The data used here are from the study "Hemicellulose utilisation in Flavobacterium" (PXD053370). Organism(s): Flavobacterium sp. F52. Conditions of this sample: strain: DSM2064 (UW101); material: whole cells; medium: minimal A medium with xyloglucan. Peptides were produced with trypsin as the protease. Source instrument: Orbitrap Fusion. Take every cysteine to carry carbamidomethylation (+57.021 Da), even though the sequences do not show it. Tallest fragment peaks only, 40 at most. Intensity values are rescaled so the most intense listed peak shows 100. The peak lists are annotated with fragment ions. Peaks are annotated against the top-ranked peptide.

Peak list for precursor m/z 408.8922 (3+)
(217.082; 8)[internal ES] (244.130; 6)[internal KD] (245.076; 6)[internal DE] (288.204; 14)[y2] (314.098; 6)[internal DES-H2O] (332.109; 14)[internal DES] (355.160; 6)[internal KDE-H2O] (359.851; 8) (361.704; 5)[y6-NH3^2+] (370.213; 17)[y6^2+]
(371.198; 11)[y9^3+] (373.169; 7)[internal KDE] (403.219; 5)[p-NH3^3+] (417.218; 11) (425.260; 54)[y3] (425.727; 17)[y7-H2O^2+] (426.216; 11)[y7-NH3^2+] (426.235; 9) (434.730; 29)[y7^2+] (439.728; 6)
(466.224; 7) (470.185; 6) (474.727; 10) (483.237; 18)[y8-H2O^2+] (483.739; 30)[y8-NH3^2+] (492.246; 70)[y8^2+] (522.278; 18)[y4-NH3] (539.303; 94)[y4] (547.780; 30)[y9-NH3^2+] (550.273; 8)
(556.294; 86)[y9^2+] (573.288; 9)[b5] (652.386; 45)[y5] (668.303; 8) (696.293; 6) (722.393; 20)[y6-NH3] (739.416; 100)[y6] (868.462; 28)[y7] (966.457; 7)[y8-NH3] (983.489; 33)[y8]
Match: LKDESLNHLR [near certain, 99%]
Formula: C52H89N17O17; Precursor mass error: -6.1 ppm; Intensity explained: 91%; Cleavages seen: 8 of 9; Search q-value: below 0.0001; Stretches of unproven order: L9-R10